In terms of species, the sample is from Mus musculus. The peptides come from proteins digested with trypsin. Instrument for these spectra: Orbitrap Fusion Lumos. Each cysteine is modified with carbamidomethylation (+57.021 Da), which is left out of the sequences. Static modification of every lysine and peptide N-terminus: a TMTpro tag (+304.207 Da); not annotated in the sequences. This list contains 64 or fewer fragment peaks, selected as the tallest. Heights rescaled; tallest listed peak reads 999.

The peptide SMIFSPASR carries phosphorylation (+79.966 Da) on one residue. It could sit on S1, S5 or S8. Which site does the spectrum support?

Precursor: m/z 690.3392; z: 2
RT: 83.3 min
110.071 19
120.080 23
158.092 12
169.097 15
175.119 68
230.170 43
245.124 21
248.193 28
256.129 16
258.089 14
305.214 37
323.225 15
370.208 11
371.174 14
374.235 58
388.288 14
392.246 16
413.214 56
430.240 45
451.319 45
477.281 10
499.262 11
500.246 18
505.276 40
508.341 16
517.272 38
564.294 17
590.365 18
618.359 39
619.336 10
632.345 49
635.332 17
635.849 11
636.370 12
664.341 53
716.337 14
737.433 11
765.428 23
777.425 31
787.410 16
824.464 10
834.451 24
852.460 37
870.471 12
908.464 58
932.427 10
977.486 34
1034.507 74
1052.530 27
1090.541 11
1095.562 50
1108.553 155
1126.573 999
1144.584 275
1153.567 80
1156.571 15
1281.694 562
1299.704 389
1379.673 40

Agreement with y5 at 517.272, y6 at 664.341 and y8 at 908.464 is found for S1 but not for S5. With the modification on S1 there is a fit to y4 at 430.240, y6 at 664.341 and y8 at 908.464; with it on S8 there is not. The modification is placed on S1, which gives S[Phospho]MIFSPASR.

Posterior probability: 99%
Labelled peaks:
  120.080 immonium F
  158.092 y1-NH3
  175.119 y1
  245.124 y2-NH3
  305.214 cleaved tag
  413.214 y4-NH3
  430.240 y4
  499.262 y5-H2O
  500.246 y5-NH3
  505.276 b2-H3PO4
  517.272 y5
  618.359 b3-H3PO4
  664.341 y6
  716.337 b3
  765.428 b4-H3PO4
  777.425 y7
  852.460 b5-H3PO4
  908.464 y8
  932.427 b5-H2O
  1379.673 precursor